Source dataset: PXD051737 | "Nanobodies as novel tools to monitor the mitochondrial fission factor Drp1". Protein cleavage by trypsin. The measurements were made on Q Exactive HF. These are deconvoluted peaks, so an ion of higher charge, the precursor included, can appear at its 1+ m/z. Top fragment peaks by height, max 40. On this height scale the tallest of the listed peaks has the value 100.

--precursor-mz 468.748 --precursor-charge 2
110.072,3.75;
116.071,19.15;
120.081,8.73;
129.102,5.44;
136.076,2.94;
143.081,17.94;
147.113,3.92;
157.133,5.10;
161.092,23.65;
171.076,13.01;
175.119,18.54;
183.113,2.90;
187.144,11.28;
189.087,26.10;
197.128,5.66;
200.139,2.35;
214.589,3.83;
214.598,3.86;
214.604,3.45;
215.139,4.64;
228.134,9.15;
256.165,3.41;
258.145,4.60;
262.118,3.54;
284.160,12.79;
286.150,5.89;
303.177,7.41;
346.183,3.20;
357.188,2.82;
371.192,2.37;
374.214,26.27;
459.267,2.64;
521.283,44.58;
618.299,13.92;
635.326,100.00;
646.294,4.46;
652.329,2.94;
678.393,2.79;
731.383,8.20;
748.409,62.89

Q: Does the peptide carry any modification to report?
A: No reportable modification.

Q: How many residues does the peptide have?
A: 8 residues.

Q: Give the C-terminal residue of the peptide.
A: Arginine, written R.

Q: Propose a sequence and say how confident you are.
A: STLNFAQR
P(correct): 99%

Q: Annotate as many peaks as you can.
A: 175.119 is y1, 303.177 is y2, 374.214 is y3, 521.283 is y4, 635.326 is y5, 748.409 is y6, 189.087 is b2, 286.150 is y2-NH3, 357.188 is y3-NH3, 618.299 is y5-NH3, 731.383 is y6-NH3, 171.076 is b2-H2O, 284.160 is b3-H2O, 161.092 is a2, 187.144 is internal TL-CO, 197.128 is internal TL-H2O, 200.139 is internal LN-CO, 215.139 is internal TL, 228.134 is internal LN, 262.118 is internal NF, 120.081 is imm F

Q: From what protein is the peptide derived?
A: Kinesin-like protein KIF15 (KIF15, Q9NS87), residues 352 to 359.

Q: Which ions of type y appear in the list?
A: y1, y2, y3, y4, y5 and y6.

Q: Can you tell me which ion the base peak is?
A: The m/z 635.326 peak is y5, meaning the last 5 residues (NFAQR), charge 1+.

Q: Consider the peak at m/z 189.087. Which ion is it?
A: m/z 189.087, ion b2, the first 2 residues (ST), charge 1+.